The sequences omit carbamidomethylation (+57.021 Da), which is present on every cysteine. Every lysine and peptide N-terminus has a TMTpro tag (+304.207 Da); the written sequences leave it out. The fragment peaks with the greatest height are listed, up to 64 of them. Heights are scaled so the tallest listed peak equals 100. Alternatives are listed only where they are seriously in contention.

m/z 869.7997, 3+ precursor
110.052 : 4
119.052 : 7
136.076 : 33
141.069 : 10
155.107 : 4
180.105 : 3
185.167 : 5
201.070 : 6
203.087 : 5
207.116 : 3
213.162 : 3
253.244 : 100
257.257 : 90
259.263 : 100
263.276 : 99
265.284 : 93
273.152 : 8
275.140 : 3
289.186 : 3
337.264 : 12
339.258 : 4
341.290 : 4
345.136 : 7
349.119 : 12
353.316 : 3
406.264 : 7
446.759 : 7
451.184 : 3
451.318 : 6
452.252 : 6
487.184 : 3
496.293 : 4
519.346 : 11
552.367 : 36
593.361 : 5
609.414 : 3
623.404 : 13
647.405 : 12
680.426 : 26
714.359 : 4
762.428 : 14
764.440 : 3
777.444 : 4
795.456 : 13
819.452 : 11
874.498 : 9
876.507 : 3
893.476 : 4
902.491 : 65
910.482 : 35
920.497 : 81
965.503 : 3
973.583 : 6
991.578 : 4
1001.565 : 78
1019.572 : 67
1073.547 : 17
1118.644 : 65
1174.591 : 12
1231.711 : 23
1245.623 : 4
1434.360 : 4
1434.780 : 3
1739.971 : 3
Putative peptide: TIQDGTVVLMATYDDGATK (0.99)
Modifications: only the fixed ones | Chemical formula: C101[13C]14H189N23[15N]4O38S | Calculated monoisotopic mass: 2606.3759 Da | Intensity explained: 50% | Backbone bonds with an ion: 18 of 18 | Source protein: FAM3 metabolism regulating signaling molecule C (Fam3c, G3IDN7) | Location: 138-156
What each peak is: immonium Y at 136.076 | int. MA at 203.087 | b1 at 406.264 | int. ATYD at 451.184 | y1 at 451.318 | b2 at 519.346 | y2 at 552.367 | y3 at 623.404 | b3 at 647.405 | y4 at 680.426 | b4 at 762.428 | y5-18 at 777.444 | y5 at 795.456 | b5 at 819.452 | b6-18 at 902.491 | y6 at 910.482 | b6 at 920.497 | a7 at 991.578 | b7-18 at 1001.565 | b7 at 1019.572 | y7 at 1073.547 | b8 at 1118.644 | y8 at 1174.591 | b9 at 1231.711 | y9 at 1245.623

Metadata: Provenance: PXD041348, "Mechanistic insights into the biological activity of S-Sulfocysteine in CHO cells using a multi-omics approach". In terms of species, the sample is from Cricetulus griseus. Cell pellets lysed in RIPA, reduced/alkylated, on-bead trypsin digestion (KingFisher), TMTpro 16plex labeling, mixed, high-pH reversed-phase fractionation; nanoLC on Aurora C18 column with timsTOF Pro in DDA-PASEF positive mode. Sample conditions: run type: fraction series; strain: CHO-K1 GS; material: cells; extract: tryptic peptides, high pH reversed-phase fraction; fraction: fraction 3. Digestion protease: trypsin. Which instrument? timsTOF Pro.